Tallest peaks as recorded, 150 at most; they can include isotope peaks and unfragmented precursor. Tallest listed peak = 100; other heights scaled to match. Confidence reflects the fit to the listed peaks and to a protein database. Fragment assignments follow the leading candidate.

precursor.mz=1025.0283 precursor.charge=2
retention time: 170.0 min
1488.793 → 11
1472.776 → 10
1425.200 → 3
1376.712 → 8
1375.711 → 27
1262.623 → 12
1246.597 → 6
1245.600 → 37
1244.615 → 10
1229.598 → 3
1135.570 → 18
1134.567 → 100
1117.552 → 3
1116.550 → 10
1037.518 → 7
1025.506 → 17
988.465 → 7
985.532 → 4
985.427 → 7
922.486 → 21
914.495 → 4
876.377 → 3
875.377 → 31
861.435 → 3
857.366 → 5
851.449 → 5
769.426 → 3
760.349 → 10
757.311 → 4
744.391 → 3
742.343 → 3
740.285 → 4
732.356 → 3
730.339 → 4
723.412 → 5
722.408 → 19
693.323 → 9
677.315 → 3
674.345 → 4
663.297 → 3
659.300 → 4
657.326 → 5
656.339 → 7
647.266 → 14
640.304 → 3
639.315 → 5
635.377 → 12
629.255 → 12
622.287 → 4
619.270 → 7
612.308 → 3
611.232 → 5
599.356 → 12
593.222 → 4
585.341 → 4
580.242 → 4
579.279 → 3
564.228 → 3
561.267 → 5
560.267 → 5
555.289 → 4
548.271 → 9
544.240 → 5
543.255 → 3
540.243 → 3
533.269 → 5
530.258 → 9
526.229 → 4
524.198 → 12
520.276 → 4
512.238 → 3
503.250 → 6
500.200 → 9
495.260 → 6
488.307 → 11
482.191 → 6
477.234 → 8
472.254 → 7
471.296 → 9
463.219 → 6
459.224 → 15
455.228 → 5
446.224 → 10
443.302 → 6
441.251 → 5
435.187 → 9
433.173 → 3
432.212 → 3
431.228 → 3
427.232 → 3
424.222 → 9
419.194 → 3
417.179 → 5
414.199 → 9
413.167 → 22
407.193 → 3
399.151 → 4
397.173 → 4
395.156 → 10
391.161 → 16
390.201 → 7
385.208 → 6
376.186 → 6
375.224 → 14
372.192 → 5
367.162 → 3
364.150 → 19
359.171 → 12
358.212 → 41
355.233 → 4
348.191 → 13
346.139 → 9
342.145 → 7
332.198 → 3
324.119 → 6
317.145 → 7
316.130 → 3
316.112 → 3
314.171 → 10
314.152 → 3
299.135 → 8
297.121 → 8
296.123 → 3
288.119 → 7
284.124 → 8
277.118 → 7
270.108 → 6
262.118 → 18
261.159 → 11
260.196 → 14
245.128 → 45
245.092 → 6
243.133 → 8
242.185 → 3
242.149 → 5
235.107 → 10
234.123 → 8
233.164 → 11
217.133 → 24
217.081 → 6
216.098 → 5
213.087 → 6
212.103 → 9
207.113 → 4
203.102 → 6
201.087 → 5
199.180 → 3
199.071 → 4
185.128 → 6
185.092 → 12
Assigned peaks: 260.196 -> y2 | 375.224 -> y3 | 488.307 -> y4 | 635.377 -> y5 | 722.408 -> y6 | 851.449 -> y7 | 922.486 -> y8 | 1037.518 -> y9 | 1134.567 -> y10 | 1262.623 -> y11 | 1375.711 -> y12 | 1488.793 -> y13 | 203.102 -> b2 | 317.145 -> b3 | 414.199 -> b4 | 674.345 -> b6 | 242.185 -> y2-H2O | 1116.550 -> y10-H2O | 1244.615 -> y11-H2O | 1245.600 -> y11-NH3 | 185.092 -> b2-H2O | 299.135 -> b3-H2O | 397.173 -> b4-NH3 | 543.255 -> b5-H2O | 544.240 -> b5-NH3 | 656.339 -> b6-H2O | 657.326 -> b6-NH3 | 769.426 -> b7-H2O | 270.108 -> internal AES-H2O | 284.124 -> internal PDA | 288.119 -> internal AES | 316.112 -> internal DAE | 346.139 -> internal ESF-H2O | 348.191 -> internal SFI | 355.233 -> internal LLQ | 358.212 -> internal PFL | 359.171 -> internal NPF | 364.150 -> internal ESF | 376.186 -> internal FID | 413.167 -> internal PDAE | 435.187 -> internal AESF | 463.219 -> internal SFID | 471.296 -> internal PFLL | 472.254 -> internal NPFL | 477.234 -> internal ESFI | 500.200 -> internal PDAES | 599.356 -> internal PFLLQ | 647.266 -> internal PDAESF | 723.412 -> y6 isotope | 1117.552 -> y10-H2O isotope | 1135.570 -> y10 isotope | 1246.597 -> y11-NH3 isotope | 1376.712 -> y12 isotope
Putative peptide: TTNPFLLQPDAESFIDLK
Posterior probability: 0.99
Formula: C94H145N21O30
Mass error: -2.2 ppm
Intensity explained: 50%
From protein: Hydroxyacylglutathione hydrolase, putative (CT2045, Q8KAV6)
Position in protein: 185-202
Organism: Chlorobaculum tepidum
Order not fixed by the main ion series: L17-K18

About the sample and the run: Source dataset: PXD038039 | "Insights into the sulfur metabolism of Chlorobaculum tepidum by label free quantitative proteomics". The sample is from Chlorobaculum tepidum TLS. Sample conditions: material: whole cell lysate; time: 20 hours post incubation. Proteins were digested with trypsin. Fragmentation type: HCD.